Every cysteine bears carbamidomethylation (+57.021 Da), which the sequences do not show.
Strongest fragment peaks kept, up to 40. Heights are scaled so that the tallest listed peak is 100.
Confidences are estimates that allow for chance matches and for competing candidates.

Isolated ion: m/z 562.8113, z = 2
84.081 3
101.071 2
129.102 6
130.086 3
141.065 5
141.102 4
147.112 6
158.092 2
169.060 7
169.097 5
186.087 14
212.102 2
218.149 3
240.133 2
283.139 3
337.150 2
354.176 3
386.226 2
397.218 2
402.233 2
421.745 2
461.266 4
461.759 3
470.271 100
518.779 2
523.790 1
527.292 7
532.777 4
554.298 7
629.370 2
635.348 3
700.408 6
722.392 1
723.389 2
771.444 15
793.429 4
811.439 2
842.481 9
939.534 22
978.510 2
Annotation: 84.081 = imm. K-NH3 | 129.102 = y1-H2O | 130.086 = y1-NH3 | 141.102 = int PA-CO | 147.112 = y1 | 158.092 = a2 | 169.060 = b2-NH3 | 169.097 = int PA | 186.087 = b2 | 212.102 = int NP | 218.149 = y2 | 240.133 = int PAA | 283.139 = b3 | 337.150 = b4-NH3 | 354.176 = b4 | 386.226 = y8++ | 402.233 = y4 | 421.745 = y9++ | 461.266 = y10-H2O++ | 461.759 = y10-NH3++ | 470.271 = y10++ | 518.779 = y11-NH3++ | 527.292 = y11++ | 554.298 = precursor-NH3++ | 629.370 = y6 | 700.408 = y7 | 723.389 = b8 | 771.444 = y8 | 842.481 = y9 | 939.534 = y10 | 978.510 = b11
Rank 1: ANPAAARAPSAK (0.99)
Molecular formula: C47H81N17O15
Calculated monoisotopic mass: 1123.6098 Da
Mass error: -1.6 ppm
Explained intensity: 91%
Cleavages seen: 9 of 11
Source protein: Treacle protein (TCOF1, Q13428)
Protein positions: 792-803
Species: Homo sapiens
Precursor neutral mass: 1123.608 Da
Residues the ladder does not order: R7-A8, P9-S10

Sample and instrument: Material from Homo sapiens was analysed. The sample was digested using trypsin. Fragmentation: HCD.